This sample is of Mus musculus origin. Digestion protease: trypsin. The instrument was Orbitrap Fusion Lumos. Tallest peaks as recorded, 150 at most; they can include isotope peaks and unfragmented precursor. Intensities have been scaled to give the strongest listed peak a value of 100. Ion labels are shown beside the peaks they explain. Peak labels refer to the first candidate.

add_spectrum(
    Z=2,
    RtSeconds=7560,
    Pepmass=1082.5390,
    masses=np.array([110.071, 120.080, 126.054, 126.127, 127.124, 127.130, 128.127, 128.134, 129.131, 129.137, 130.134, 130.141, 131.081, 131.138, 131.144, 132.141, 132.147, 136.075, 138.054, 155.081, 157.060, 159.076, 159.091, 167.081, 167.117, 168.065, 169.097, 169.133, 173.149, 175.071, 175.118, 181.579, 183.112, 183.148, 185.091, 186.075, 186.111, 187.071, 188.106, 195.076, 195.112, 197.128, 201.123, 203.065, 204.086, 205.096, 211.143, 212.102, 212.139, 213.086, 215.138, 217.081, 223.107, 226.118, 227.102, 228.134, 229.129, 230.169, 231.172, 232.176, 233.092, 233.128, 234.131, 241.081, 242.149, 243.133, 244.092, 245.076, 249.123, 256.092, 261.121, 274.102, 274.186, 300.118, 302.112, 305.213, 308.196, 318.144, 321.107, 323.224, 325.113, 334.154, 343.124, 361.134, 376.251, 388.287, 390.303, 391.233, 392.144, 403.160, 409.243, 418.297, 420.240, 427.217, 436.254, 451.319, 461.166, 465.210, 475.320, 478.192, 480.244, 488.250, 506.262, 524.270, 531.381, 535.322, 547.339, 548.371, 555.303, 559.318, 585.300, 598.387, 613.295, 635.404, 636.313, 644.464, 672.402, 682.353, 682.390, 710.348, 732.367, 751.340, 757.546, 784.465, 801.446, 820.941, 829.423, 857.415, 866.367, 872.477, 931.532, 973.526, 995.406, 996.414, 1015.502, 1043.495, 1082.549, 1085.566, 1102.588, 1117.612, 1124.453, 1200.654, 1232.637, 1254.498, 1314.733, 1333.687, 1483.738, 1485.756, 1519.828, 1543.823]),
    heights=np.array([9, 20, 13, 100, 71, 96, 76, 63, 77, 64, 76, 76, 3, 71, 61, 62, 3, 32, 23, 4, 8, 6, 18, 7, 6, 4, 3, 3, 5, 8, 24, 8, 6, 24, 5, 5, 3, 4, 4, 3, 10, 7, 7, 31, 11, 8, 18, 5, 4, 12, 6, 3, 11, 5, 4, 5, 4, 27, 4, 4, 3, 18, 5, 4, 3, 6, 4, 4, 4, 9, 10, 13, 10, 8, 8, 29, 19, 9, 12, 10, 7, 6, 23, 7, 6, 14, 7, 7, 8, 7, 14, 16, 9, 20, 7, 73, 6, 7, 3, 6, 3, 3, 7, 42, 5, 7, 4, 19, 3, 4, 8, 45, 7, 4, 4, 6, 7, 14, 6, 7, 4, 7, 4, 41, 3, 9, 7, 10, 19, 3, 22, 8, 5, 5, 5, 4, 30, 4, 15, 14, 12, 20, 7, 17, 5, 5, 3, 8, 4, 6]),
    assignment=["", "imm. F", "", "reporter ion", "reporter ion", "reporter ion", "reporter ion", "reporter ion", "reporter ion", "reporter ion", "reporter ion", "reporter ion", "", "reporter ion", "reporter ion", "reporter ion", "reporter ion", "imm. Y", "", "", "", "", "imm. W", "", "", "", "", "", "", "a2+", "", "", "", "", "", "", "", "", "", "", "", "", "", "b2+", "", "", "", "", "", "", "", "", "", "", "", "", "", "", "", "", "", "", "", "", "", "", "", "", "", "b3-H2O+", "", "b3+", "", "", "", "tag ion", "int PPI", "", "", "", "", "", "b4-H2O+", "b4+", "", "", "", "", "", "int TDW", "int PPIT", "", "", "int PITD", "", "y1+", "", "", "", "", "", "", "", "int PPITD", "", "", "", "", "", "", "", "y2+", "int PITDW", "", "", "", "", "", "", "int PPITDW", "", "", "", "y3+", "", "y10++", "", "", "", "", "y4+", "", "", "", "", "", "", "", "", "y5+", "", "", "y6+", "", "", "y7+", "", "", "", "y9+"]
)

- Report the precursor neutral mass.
  The neutral mass is 2163.063 Da, from (m/z − 1.00728) × 2.

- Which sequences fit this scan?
  SDASYPPITDWFWFK(+304.21)
Posterior probability: 99%

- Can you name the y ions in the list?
  y1, y2, y3, y4, y5, y6, y7, y9 and y10.

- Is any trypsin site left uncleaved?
  No missed sites.

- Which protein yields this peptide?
  Basigin (Bsg, P18572), residues 244 to 258.

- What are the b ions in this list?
  b2, b3 and b4.